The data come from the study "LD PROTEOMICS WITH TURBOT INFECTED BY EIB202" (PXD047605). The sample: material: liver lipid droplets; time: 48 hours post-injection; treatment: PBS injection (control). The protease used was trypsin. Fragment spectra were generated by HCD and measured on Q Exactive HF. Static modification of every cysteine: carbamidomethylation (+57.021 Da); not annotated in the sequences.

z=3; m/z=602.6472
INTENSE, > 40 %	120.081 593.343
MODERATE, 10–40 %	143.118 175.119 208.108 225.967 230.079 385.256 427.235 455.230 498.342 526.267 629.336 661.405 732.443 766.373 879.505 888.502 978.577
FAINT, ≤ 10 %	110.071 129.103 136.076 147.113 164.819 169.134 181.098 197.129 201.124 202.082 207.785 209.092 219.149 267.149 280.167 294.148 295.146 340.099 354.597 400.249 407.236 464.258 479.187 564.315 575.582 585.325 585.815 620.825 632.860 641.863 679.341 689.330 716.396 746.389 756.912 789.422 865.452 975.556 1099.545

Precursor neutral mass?
It comes to 1804.920 Da, via (m/z − 1.00728) × 3.

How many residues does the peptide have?
16 residues long.

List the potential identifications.
1) DNFFLGHSPTLLGIM[+15.9949]K, probability 99%

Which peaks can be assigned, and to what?
- immonium F, 120.081
- b2, 230.079
- immonium H, 110.071
- y1-H2O, 129.103
- y9, 975.556
- y1, 147.113
- y12++, 641.863
- a2, 202.082
- y12-H2O++, 632.860
- y11++, 585.325
- y4, 464.258
- y3, 407.236
- y2, 294.148
Further peaks fit a co-eluting peptide: QPVFAYLPLR [z=2] - y1 175.119, y3 385.256, y4 498.342, y5 661.405, y6 732.443, y8 978.577